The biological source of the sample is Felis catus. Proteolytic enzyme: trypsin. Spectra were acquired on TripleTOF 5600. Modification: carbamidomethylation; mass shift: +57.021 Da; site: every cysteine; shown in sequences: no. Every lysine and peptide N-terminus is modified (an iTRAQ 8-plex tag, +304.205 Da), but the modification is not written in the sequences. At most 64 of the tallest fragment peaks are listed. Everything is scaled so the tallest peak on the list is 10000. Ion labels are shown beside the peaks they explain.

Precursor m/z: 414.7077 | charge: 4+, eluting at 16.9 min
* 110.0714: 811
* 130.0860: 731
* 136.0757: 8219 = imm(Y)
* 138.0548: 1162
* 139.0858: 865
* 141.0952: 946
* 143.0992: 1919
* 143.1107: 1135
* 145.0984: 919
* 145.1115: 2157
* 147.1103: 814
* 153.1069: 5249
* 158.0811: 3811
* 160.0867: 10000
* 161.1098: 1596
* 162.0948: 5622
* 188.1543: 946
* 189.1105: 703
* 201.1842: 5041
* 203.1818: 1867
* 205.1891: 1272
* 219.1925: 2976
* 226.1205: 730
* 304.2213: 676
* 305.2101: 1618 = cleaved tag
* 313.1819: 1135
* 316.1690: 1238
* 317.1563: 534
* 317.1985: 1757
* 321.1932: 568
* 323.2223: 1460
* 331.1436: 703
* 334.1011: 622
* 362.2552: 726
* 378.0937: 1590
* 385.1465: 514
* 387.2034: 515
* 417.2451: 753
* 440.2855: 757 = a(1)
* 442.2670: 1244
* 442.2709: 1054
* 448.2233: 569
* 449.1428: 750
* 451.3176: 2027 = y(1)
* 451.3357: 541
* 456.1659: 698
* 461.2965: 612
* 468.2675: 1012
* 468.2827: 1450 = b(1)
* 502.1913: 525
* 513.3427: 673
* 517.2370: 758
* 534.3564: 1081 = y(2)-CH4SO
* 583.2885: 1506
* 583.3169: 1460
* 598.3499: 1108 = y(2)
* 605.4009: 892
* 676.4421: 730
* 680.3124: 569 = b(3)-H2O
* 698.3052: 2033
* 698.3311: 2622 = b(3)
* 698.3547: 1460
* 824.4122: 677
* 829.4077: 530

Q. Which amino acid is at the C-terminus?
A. Residue: lysine (K).

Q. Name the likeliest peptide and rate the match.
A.
* YDDM[+15.9949]AAAM[+15.9949]K [near certain]

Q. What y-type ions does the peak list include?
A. y1 and y2.

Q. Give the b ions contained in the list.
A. b1 and b3.

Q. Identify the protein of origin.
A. 14-3-3 domain-containing protein (YWHAG, A0ABI7WEA2), residues 20 to 28 (other genes whose proteins hold it: 1).